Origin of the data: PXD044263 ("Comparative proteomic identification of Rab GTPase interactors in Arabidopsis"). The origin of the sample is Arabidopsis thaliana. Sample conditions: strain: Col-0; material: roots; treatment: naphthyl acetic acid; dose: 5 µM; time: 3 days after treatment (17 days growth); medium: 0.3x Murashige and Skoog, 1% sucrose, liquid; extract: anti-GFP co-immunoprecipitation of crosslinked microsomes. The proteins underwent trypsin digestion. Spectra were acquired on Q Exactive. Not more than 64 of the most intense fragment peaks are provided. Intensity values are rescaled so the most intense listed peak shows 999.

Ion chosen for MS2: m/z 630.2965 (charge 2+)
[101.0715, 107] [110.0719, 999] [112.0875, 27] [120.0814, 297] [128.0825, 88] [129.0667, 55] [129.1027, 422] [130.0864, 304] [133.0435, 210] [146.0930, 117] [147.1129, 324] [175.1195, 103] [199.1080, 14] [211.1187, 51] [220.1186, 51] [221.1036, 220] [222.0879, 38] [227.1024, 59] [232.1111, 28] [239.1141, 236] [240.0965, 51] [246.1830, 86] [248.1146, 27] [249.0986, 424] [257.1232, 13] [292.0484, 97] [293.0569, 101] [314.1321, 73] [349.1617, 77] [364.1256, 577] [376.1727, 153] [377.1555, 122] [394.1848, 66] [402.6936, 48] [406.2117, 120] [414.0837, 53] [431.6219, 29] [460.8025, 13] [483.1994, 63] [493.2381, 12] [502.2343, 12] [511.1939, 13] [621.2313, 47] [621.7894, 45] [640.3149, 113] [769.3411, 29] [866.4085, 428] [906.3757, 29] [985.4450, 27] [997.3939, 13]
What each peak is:
y1 147.1129
y2 246.1830
y3 406.2117
y5 640.3149
y6 769.3411
y7 866.4085
y8 2+ 502.2343
b2 257.1232
b3 394.1848
y1-H2O 129.1027
y1-NH3 130.0864
y8-H2O 985.4450
y8-H2O 2+ 493.2381
b2-H2O 239.1141
b2-NH3 240.0965
b3-H2O 376.1727
b3-NH3 377.1555
b8-NH3 997.3939
a1 101.0715
parent-NH3 2+ 621.7894
int PE-CO 199.1080
int PE 227.1024
int PES 314.1321
int PESFC(cam) 621.2313
imm H 110.0719
imm F 120.0814
imm C(cam) 133.0435
Likeliest peptide: QQHPESFC(cam)VK, high, 99%
Formula: C54H82N16O17S
Error: +1.6 ppm
Explained intensity: 65%
Bonds covered: 7 of 9
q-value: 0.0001
Neutral mass: 1258.578 Da